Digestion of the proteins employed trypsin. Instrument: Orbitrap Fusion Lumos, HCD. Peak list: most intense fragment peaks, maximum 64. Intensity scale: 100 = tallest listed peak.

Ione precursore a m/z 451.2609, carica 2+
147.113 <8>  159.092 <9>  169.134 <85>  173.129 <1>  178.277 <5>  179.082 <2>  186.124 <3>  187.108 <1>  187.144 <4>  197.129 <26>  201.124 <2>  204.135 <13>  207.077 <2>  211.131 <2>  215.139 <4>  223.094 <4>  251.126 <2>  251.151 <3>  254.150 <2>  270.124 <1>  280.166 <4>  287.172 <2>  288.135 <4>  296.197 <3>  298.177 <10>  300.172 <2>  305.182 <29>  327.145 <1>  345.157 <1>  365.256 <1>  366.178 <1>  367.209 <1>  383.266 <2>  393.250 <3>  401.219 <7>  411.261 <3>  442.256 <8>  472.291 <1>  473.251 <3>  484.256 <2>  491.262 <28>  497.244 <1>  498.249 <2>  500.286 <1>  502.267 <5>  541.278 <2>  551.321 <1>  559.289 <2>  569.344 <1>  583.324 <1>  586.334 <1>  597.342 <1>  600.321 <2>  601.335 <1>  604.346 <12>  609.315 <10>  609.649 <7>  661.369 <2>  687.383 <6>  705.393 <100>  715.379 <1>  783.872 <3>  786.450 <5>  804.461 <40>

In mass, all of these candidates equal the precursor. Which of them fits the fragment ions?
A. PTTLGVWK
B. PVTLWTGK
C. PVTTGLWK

B. Per candidate, the matched b and y ions number 2 for A, 11 for B and 6 for C.

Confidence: very high, 99%
Peak annotations:
m/z 147.113: y1
m/z 159.092: immonium W
m/z 169.134: a2
m/z 173.129: int. VT-CO
m/z 186.124: y2-H2O
m/z 187.108: y2-NH3
m/z 187.144: int. TL-CO
m/z 197.129: b2
m/z 201.124: int. VT
m/z 204.135: y2
m/z 215.139: int. TL
m/z 270.124: int. WT-H2O
m/z 280.166: b3-H2O
m/z 287.172: y3-H2O
m/z 288.135: int. WT
m/z 298.177: b3
m/z 300.172: int. LW
m/z 305.182: y3
m/z 327.145: int. WTG-H2O
m/z 345.157: int. WTG
m/z 383.266: a4
m/z 393.250: b4-H2O
m/z 401.219: int. TLW
m/z 411.261: b4
m/z 442.256: parent-H2O(2+)
m/z 473.251: y4-H2O
m/z 491.262: y4
m/z 500.286: int. VTLW
m/z 502.267: int. TLWT
m/z 569.344: a5
m/z 586.334: y5-H2O
m/z 597.342: b5
m/z 604.346: y5
m/z 687.383: y6-H2O
m/z 705.393: y6
m/z 786.450: y7-H2O
m/z 804.461: y7